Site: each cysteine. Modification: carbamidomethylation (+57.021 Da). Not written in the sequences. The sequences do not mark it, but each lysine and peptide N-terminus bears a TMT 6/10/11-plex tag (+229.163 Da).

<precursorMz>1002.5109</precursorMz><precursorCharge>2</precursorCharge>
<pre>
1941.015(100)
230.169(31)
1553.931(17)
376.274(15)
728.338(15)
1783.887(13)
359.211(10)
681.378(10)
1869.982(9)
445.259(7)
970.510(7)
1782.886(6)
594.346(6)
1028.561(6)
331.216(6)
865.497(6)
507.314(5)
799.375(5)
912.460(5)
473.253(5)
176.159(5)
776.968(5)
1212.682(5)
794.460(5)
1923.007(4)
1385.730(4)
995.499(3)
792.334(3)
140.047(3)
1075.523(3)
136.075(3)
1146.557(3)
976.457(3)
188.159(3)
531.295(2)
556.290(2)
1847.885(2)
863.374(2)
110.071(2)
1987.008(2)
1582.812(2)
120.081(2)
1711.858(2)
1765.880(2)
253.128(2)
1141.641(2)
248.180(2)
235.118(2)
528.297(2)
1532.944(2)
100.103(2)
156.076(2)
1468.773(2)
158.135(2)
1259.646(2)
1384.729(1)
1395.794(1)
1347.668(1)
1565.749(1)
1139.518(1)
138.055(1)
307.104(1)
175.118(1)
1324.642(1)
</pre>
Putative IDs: {"ENM[+15.9949]GDAIYALSSMK": "confident, 99%"}
Formula: C80[13C]8H144N18[15N]2O28S2
Mass error: -1.8 ppm
Bond coverage: 12 of 13
Protein: H(+)-transporting two-sector ATPase (NEMVEDRAFT_v1g246966, A7SRN1)
Location: 570-583
Taxon: Nematostella vectensis
Neutral mass: 2003.007 Da
Ion assignments:
<pre>
1941.015(100) unknown
230.169(31) whole tag
1553.931(17) unknown
376.274(15) y1
728.338(15) b5-CH4SO
1783.887(13) unknown
359.211(10) b1
681.378(10) y4
1869.982(9) unknown
445.259(7) a2
970.510(7) precursor-CH4SO^2
1782.886(6) unknown
594.346(6) y3
1028.561(6) y7
331.216(6) a1
865.497(6) y6
507.314(5) y2
799.375(5) b6-CH4SO
912.460(5) b7-CH4SO
473.253(5) b2
176.159(5) unknown
776.968(5) unknown
1212.682(5) y9
794.460(5) y5
1923.007(4) unknown
1385.730(4) unknown
995.499(3) unknown
792.334(3) b5
140.047(3) unknown
1075.523(3) b8-CH4SO
136.075(3) Y immonium
1146.557(3) b9-CH4SO
976.457(3) b7
188.159(3) unknown
531.295(2) unknown
556.290(2) b3-CH4SO
1847.885(2) unknown
863.374(2) b6
110.071(2) unknown
1987.008(2) unknown
1582.812(2) unknown
120.081(2) unknown
1711.858(2) unknown
1765.880(2) unknown
253.128(2) unknown
1141.641(2) y8
248.180(2) unknown
235.118(2) unknown
528.297(2) unknown
1532.944(2) unknown
100.103(2) unknown
156.076(2) unknown
1468.773(2) unknown
158.135(2) unknown
1259.646(2) b10-CH4SO
1384.729(1) y11
1395.794(1) unknown
1347.668(1) unknown
1565.749(1) unknown
1139.518(1) b8
138.055(1) unknown
307.104(1) unknown
175.118(1) unknown
1324.642(1) unknown
</pre>

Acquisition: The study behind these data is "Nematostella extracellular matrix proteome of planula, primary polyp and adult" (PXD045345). The sample under study is from Nematostella vectensis. Sample conditions: material: decellularized mesoglea (extracellular matrix). Proteins were cut into peptides with trypsin. Source instrument: Q Exactive.